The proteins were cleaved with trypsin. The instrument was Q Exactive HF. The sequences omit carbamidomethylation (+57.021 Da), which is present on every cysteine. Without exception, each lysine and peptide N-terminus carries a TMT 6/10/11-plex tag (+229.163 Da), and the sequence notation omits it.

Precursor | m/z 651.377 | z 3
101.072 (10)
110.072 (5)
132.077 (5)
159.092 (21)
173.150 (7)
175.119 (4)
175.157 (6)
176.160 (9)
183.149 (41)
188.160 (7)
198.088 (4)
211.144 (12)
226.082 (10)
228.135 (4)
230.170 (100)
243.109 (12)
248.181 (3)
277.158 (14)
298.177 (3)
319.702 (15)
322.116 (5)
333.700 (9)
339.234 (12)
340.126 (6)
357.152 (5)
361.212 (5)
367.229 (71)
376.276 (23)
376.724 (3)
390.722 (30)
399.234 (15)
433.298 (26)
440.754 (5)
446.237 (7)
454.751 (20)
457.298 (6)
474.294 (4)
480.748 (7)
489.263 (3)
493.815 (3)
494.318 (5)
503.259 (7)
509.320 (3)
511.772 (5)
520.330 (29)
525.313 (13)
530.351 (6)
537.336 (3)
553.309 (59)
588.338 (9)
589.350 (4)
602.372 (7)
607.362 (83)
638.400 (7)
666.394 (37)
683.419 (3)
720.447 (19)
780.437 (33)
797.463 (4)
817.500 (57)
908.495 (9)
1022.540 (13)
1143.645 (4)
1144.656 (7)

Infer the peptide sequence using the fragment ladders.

The neutral mass is 1951.109 Da for the 3+ precursor at m/z 651.377.

y series, C-terminal residue first, counted from water plus a proton (19.018):
y1 376.276: +357.258 = K(+229.16)
y2 433.298: +57.022 = G
y3 520.330: +87.032 = S
y4 607.362: +87.032 = S
y5 720.447: +113.085 = L/I
y6 817.500: +97.053 = P
Delta (MH+ - last y): 1134.62 = a gap, not read here

Series: b; read from: N-terminus; start: a proton (1.007):
b1 367.229: +366.222 = H with the terminal +229.16
b2 553.309: +186.080 = W
b3 666.394: +113.085 = L/I
b4 780.437: +114.043 = N
b5 908.495: +128.058 = Q
b6 1022.540: +114.045 = N

Between the cleavages of b 1022.540 and y 817.500, by the precursor mass: 113.08 = L/I

The spectrum matches HWLNQNLPISSGK, whose calculated mass is 1951.105 Da. Telling L from I takes more than these masses.

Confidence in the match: confident
Peak assignments:
* 101.072 = imm(Q)
* 110.072 = imm(H)
* 159.092 = imm(W)
* 183.149 = int(LP-CO)
* 211.144 = int(LP)
* 228.135 = int(LN)
* 230.170 = whole tag
* 243.109 = int(NQ)
* 277.158 = b2^2
* 298.177 = int(PIS)
* 333.700 = b3^2
* 339.234 = a1
* 357.152 = int(NQN)
* 367.229 = b1
* 376.276 = y1
* 390.722 = b4^2
* 433.298 = y2
* 446.237 = b5-NH3^2
* 454.751 = b5^2
* 503.259 = b6-NH3^2
* 511.772 = b6^2
* 520.330 = y3
* 525.313 = a2
* 553.309 = b2
* 589.350 = y4-H2O
* 607.362 = y4
* 638.400 = a3
* 666.394 = b3
* 720.447 = y5
* 780.437 = b4
* 817.500 = y6
* 908.495 = b5
* 1022.540 = b6